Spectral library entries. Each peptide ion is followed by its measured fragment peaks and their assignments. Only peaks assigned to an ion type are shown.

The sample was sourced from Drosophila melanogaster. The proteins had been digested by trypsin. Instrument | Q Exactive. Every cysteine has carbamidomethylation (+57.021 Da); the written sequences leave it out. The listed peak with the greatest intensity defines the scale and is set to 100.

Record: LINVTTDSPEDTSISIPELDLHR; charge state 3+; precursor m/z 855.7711
175.118 8 [y1] | 199.180 19 [a2] | 201.124 1 [int VT] | 214.119 2 [int NV] | 227.103 2 [int PE] | 227.175 14 [b2]
228.135 2 [int IN] | 312.177 2 [y2] | 341.219 20 [b3] | 342.128 3 [int PED] | 412.293 6 [a4] | 425.260 5 [y3]
440.235 3 [y7(2+)] | 440.289 3 [b4] | 540.291 2 [y4] | 653.372 3 [y5] | 844.440 2 [b8] | 879.467 100 [y7]
992.548 3 [y8] | 1079.585 32 [y9] | 1721.866 13 [y15] | 2339.121 6 [y21]
P(correct): 0.99

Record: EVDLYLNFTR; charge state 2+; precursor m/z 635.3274
102.054 5 [a1] | 120.081 3 [imm. F] | 136.076 20 [imm. Y] | 158.093 3 [y1-17] | 175.119 11 [y1] | 201.123 71 [a2]
211.108 24 [b2-18] | 229.118 12 [b2] | 249.161 8 [int LY-28] | 259.140 5 [y2-17] | 276.166 7 [y2] | 277.155 6 [int LY]
326.134 33 [b3-18] | 344.143 15 [b3] | 391.196 1 [int YLN] | 392.182 6 [int DLY] | 406.206 4 [y3-17] | 423.235 14 [y3]
429.236 3 [a4] | 439.219 17 [b4-18] | 457.233 3 [b4] | 519.268 1 [y4-18] | 520.251 6 [y4-17] | 537.279 53 [y4]
602.278 1 [b5-18] | 650.362 89 [y5] | 796.396 4 [y6-17] | 813.424 100 [y6] | 926.509 25 [y7] | 1024.509 2 [y8-17]
1041.537 69 [y8]
P(correct): 0.99

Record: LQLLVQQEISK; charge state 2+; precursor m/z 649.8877
129.102 9 [y1-18] | 147.113 6 [y1] | 185.165 13 [int LV-28] | 199.180 9 [int LL-28] | 200.139 29 [int VQ-28] | 213.160 12 [int LV]
225.123 16 [b2-17] | 227.176 8 [int LL] | 228.134 15 [int VQ] | 234.145 9 [y2] | 242.150 100 [b2] | 338.210 3 [b3-17]
347.227 9 [y3] | 355.234 34 [b3] | 371.195 3 [int QEI] | 386.169 3 [int QQE] | 476.269 4 [y4] | 485.236 3 [int VQQE]
499.249 3 [int QQEI] | 584.343 4 [y10-18(2+)] | 604.330 11 [y5] | 732.388 30 [y6] | 831.458 57 [y7] | 944.542 47 [y8]
1057.624 72 [y9]
P(correct): 0.99

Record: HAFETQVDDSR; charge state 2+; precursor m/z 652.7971
110.072 78 [imm. H] | 120.082 2 [imm. F] | 175.119 10 [y1] | 181.108 37 [a2] | 209.103 100 [b2] | 245.124 3 [y2-17]
262.151 72 [y2] | 338.159 22 [b3-18] | 356.171 4 [b3] | 377.175 14 [y3] | 485.208 3 [b4] | 591.283 6 [y5]
643.792 5 [precursor-18(2+)] | 644.285 20 [precursor-17(2+)] | 820.373 21 [y7] | 949.415 23 [y8] | 1043.446 5 [b9] | 1096.485 84 [y9]
1167.524 32 [y10] | 1168.527 33 [y10 isotope]
P(correct): 0.99

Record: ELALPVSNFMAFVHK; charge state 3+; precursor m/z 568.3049
102.056 3 [a1] | 104.053 6 [imm. M] | 110.072 33 [imm. H] | 120.081 35 [imm. F] | 129.102 10 [y1-18] | 130.086 6 [y1-17]
147.113 13 [y1] | 157.133 15 [int LA-28] | 169.133 100 [int PV-28] | 185.128 3 [int LA] | 187.108 2 [int VS] | 197.129 63 [int PV]
202.082 4 [int SN] | 211.144 4 [int LP] | 215.139 76 [a2] | 225.123 10 [b2-18] | 237.134 5 [int VH] | 243.133 30 [b2]
266.161 18 [y2-18] | 284.171 48 [y2] | 296.160 26 [b3-18] | 314.171 22 [b3] | 349.151 4 [int SNF] | 381.249 4 [int ALPV]
383.240 11 [y3] | 384.201 2 [int FVH] | 398.203 10 [int PVSN] | 409.244 3 [b4-18] | 427.252 3 [b4] | 455.240 3 [int AFVH]
530.306 13 [y4] | 545.272 10 [int PVSNF] | 590.300 4 [y10(2+)] | 601.346 28 [y5] | 638.825 55 [y11(2+)] | 732.391 20 [y6]
879.438 12 [y7] | 993.489 18 [y8] | 1063.504 5 [y9-17] | 1080.527 86 [y9] | 1179.574 7 [y10] | 1259.627 19 [y11-17]
P(correct): 0.99

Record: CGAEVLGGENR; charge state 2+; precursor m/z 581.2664
133.043 8 [a1] | 175.119 18 [y1] | 218.059 28 [b2] | 258.108 6 [int GAE] | 289.097 59 [b3] | 289.160 16 [y2]
418.138 30 [b4] | 437.226 29 [y8(2+)] | 475.225 8 [y4] | 517.208 12 [b5] | 532.247 61 [y5] | 572.760 8 [precursor-17(2+)]
645.335 100 [y6] | 744.402 45 [y7] | 873.437 22 [y8] | 944.484 8 [y9]
P(correct): 0.90